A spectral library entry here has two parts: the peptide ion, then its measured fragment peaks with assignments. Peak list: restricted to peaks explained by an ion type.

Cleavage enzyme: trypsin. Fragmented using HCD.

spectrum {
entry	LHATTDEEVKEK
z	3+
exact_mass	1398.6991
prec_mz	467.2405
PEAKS
102.0544 252 [Imm-E]
110.0707 145 [Imm-H]
129.1015 999 [y1-H2O]
130.0858 399 [y1-NH3]
147.1118 892 [y1]
223.1550 179 [a2]
251.1496 685 [b2]
258.1435 231 [y2-H2O]
276.1551 207 [y2]
304.1776 223 [b3-H2O]
322.1884 275 [b3]
372.1983 352 [y6-H2O++]
404.2517 244 [y3]
423.2268 194 [b4]
429.5459 307 [y11+++]
503.3149 211 [y4]
575.2861 233 [y10++]
632.3615 281 [y5]
639.3109 235 [b6]
977.4708 192 [y8]
}
Chance of being right: 99%

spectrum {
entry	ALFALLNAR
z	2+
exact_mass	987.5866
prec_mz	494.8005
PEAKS
86.0953 874 [Imm-L/I]
120.0797 820 [Imm-F]
157.1319 723 [a2]
175.1192 373 [y1]
185.1271 429 [b2]
219.1100 298 [internal-FA]
332.1947 274 [b3]
360.1981 228 [y3]
473.2843 639 [y4]
586.3631 912 [y5]
657.4026 927 [y6]
804.4727 999 [y7]
}
Chance of being right: 99%